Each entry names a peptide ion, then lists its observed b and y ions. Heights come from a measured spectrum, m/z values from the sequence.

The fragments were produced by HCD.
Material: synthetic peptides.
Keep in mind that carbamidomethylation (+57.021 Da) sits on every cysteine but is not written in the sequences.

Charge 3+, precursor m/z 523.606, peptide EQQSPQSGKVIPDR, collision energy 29
175.119 9.0 [y1]
194.103 1.0 [y3^2+]
258.108 7.0 [b2]
387.199 28.0 [y3]
392.737 2.0 [y7^2+]
436.253 11.0 [y8^2+]
500.283 15.0 [y4]
548.809 100.0 [y10^2+]
592.325 73.0 [y11^2+]
599.351 9.0 [y5]
656.354 31.0 [y12^2+]
727.446 1.0 [y6]
784.468 3.0 [y7]
871.500 6.0 [y8]
1096.611 2.0 [y10]

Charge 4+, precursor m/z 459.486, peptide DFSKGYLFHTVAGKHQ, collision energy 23
147.076 7.0 [y1]
263.103 9.0 [b2]
270.648 2.0 [y5^2+]
284.135 4.0 [y2]
293.159 2.0 [y8^3+]
342.182 3.0 [y9^3+]
370.706 4.0 [y7^2+]
379.877 3.0 [y10^3+]
399.529 2.0 [b10^3+]
439.236 13.0 [y8^2+]
453.239 7.0 [y12^3+]
469.252 6.0 [y4]
495.937 5.0 [y13^3+]
512.770 19.0 [y9^2+]
524.948 100.0 [y14^3+]
540.289 9.0 [y5]
548.267 3.0 [b9^2+]
563.623 9.0 [b15^3+]
569.312 11.0 [y10^2+]
573.970 12.0 [y15^3+]
598.790 2.0 [b10^2+]
639.357 3.0 [y6]
648.325 2.0 [b11^2+]
650.844 1.0 [y11^2+]
679.354 12.0 [y12^2+]
698.314 5.0 [b6]
740.405 3.0 [y7]
776.401 1.0 [b14^2+]
811.398 3.0 [b7]

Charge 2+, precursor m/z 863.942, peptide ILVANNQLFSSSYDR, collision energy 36
175.119 57.0 [y1]
227.175 100.0 [b2]
290.146 8.0 [y2]
326.244 13.0 [b3]
453.209 9.0 [y3]
540.241 10.0 [y4]
627.273 19.0 [y5]
714.305 45.0 [y6]
861.374 63.0 [y7]
974.458 46.0 [y8]
1102.516 21.0 [y9]
1216.559 22.0 [y10]
1330.602 27.0 [y11]
1401.639 45.0 [y12]
1500.708 15.0 [y13]